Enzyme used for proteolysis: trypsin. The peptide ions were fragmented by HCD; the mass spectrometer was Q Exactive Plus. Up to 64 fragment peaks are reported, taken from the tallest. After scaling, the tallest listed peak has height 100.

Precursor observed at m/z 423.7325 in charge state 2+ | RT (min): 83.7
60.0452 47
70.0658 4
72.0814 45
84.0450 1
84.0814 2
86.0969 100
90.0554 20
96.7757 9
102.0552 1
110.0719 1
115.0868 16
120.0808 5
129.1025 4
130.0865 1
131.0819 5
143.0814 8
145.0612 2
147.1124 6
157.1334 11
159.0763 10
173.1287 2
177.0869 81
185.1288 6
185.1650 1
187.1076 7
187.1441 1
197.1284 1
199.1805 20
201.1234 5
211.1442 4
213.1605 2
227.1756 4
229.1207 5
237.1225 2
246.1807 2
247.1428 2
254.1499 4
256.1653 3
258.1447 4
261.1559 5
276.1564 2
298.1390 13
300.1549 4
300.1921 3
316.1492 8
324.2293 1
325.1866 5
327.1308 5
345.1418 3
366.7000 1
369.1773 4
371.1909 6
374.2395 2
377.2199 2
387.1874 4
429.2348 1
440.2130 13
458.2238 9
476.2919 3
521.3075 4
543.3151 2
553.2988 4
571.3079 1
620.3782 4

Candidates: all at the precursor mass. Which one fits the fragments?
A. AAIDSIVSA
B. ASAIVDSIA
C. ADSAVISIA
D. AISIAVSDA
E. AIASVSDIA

A fits best. Ion types: b and y; matched: 8 for A, 2 for B, 2 for C, 2 for D and 3 for E.

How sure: very high
Interpreted peaks:
- immonium S, 60.0452
- immonium V, 72.0814
- immonium L/I, 86.0969
- y1, 90.0554
- a2, 115.0868
- b2, 143.0814
- int. AI-CO, 157.1334
- y2-H2O, 159.0763
- int. SI-CO, 173.1287
- y2, 177.0869
- int. AI, 185.1288
- int. IV-CO, 185.1650
- int. VS, 187.1076
- int. SI, 201.1234
- int. IV, 213.1605
- b3, 256.1653
- y3-H2O, 258.1447
- y3, 276.1564
- int. IDS-H2O, 298.1390
- int. AID, 300.1549
- int. SIV, 300.1921
- int. IDS, 316.1492
- b4, 371.1909
- int. AIDS, 387.1874
- int. IDSI, 429.2348
- b5-H2O, 440.2130
- b5, 458.2238
- a6, 543.3151
- b6-H2O, 553.2988
- b6, 571.3079